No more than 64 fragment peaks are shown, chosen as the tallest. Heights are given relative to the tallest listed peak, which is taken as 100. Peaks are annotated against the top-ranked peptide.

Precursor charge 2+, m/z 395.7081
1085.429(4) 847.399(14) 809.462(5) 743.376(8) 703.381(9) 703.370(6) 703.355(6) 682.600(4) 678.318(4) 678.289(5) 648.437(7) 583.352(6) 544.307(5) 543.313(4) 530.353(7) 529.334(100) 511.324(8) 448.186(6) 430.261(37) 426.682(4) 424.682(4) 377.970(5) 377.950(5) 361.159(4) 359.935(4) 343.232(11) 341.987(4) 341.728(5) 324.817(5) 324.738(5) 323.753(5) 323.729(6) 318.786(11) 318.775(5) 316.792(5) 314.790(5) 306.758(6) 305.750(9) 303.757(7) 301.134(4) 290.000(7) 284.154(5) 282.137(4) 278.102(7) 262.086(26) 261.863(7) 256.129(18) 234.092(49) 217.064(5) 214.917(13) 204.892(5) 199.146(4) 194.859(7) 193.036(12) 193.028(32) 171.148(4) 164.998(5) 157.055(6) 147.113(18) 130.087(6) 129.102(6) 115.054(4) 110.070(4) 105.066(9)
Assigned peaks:
147.113 → y1 +K
343.232 → y3 +PV
430.261 → y4 +S
529.334 → y5 +V
703.381 → y6 +C(pam)
262.086 → b2 +SC(pam)
448.186 → b4 +VS
129.102 → y1-H2O
130.087 → y1-NH3
511.324 → y5-H2O
234.092 → a2
Peptide: SC(pam)VSPVK
Match probability: 0.90
Mods: propionamide on C2
Theoretical neutral mass: 789.4055 Da
Intensity explained: 44%
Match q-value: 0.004
Observed mass: 789.402 Da
Order taken from the database: P5-V6

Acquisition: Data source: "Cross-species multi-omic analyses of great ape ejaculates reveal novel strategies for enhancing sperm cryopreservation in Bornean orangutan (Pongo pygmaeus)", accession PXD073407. Species listed for the study: Pan troglodytes and Pongo pygmaeus. Proteins were subjected to digestion with trypsin. Spectrometer: Orbitrap Fusion.